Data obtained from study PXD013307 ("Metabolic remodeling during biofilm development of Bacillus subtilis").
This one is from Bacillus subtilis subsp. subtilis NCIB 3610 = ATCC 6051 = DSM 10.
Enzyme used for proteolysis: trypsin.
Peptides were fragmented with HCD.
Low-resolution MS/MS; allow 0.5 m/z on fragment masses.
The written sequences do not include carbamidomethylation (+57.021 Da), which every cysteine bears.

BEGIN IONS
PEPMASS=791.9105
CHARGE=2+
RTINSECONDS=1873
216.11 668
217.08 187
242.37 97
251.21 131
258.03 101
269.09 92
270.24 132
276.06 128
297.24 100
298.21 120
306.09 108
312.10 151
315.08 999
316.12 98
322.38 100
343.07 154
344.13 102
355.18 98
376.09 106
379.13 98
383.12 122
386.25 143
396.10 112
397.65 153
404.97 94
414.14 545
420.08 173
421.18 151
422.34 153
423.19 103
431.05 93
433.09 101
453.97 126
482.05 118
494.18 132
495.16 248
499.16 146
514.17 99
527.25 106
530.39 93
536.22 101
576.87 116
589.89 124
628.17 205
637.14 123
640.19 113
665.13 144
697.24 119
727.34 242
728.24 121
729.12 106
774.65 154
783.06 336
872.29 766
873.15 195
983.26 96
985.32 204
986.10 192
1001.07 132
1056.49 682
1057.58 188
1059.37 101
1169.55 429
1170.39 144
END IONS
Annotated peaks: 312.10 [y2 +HR], 872.29 [y8], 985.32 [y9 +I], 1056.49 [y10 +A], 1169.55 [y11 +I], 216.11 [b2 +SQ], 315.08 [b3 +V], 414.14 [b4 +V], 527.25 [b5 +I], 536.22 [y5-H2O], 396.10 [b4-H2O], 386.25 [a4], 499.16 [a5], 783.06 [prec-H2O^2], 873.15 [y8 M+1], 1057.58 [y10 M+1], 1170.39 [y11 M+1]
Assignment: SQVVIAIGCTGGQHR
Confidence: 0.99
Lower-ranked matches: n/a
Error: +1.2 ppm
Share of listed intensity explained: 50%
Bond coverage: 7 of 14
Protein match: Nucleotide-binding protein YvcJ (yvcJ, O06973)
Position in protein: 250-264
Protein's organism: Bacillus subtilis
Observed mass: 1581.806 Da